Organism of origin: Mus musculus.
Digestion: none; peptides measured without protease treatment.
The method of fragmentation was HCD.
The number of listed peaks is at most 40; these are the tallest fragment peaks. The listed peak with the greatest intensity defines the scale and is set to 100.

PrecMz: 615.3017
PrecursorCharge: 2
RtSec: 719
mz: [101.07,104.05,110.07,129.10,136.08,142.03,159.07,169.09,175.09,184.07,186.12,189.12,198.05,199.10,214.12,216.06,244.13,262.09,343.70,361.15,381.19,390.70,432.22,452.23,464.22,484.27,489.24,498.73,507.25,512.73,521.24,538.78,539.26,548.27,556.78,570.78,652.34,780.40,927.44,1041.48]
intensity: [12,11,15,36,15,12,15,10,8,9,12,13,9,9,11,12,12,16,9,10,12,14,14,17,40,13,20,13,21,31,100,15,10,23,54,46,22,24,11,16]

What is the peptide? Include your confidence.
KDHASIQM(ox)NVA - 0.99

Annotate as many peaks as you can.
* 189.12 = y_2
* 244.13 = b_2
* 381.19 = b_3
* 452.23 = b_4
* 539.26 = b_5
* 652.34 = b_6
* 780.40 = b_7
* 390.70 = b_7^2
* 927.44 = b_8
* 464.22 = b_8^2
* 1041.48 = b_9
* 521.24 = b_9^2
* 570.78 = b_10^2
* 512.73 = b_9-17^2
* 186.12 = internal NV-28
* 214.12 = internal NV
* 262.09 = internal M(ox)N
* 361.15 = internal M(ox)NV
* 101.07 = imm. Q
* 104.05 = imm. M
* 110.07 = imm. H

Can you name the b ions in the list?
b2, b3, b4, b5, b6, b7, b8, b9 and b10.